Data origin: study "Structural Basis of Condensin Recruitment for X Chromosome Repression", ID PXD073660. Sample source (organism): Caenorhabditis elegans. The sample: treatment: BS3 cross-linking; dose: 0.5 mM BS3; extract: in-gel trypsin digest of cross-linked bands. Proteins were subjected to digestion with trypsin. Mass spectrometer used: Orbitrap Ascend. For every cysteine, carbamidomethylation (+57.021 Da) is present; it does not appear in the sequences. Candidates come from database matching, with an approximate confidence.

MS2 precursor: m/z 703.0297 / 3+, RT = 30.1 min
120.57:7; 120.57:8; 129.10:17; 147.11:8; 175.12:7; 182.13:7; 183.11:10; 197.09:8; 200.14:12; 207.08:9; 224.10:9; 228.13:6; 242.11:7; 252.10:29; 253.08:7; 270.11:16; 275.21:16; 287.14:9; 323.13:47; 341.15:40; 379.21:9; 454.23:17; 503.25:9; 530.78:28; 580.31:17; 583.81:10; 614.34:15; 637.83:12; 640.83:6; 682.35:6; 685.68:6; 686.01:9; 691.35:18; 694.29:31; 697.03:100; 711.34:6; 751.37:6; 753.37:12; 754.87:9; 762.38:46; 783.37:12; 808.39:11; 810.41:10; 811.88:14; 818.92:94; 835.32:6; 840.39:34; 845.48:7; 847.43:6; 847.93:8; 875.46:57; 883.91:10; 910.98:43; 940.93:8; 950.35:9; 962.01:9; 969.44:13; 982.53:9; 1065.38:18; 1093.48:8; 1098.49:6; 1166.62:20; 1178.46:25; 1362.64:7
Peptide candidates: not identified
Measured neutral mass: 2106.067 Da